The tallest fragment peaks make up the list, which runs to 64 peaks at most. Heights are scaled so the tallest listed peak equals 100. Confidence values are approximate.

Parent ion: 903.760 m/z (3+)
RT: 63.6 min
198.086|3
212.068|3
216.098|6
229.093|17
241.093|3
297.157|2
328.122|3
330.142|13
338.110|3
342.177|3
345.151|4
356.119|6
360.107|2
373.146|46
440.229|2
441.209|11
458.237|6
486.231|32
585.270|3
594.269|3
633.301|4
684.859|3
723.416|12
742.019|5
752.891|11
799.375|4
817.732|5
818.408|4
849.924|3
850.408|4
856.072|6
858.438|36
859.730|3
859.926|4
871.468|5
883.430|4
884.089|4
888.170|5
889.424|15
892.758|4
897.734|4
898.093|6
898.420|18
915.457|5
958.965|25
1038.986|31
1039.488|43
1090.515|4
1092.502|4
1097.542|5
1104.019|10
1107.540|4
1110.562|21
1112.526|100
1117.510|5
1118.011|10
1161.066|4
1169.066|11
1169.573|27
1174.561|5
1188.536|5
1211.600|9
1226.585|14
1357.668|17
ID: [Carbamyl]-TNNIFC[Carbamidomethyl]SNPNHRTPTLTSIYC[Carbamidomethyl]R
Confidence: probable, 90%
Intensity explained: 70%; Source protein: Protein PML (PML, P29590); Location: 184-205; Organism: Homo sapiens; Precursor neutral mass: 2708.258 Da; Residues the ladder does not order: T1-N2, P9-N10, H11-R12, P14-L16, T17-R22
Marked peaks:
internal-NN 229.093
b2-H2O 241.093
internal-NNI 342.177
a3 345.151
b3-NH3 356.119
b3 373.146
a4 458.237
b4 486.231
y4-NH3 594.269
b5 633.301
y12 2+ 752.891
y6 799.375
y20 3+ 817.732
y14-NH3 2+ 849.924
y14 2+ 858.438
parent-NH3 3+ 898.093
parent-NH3 3+ isotope 898.420
y15 2+ 915.457
y16 2+ 958.965
y17 2+ 1038.986
y17 2+ isotope 1039.488
b19-H2O 2+ 1097.542
y18-NH3 2+ 1104.019
y9 1110.562
y18 2+ 1112.526
y19 2+ 1169.066
y19 2+ isotope 1169.573
y10 1211.600

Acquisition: Taxonomy: Homo sapiens. Sample details: strain: U2OS; treatment: hydroxyurea; time: 2 h; extract: His10-SUMO-2 conjugate purification (denaturing). Proteolysis was carried out with trypsin. Fragmentation | HCD.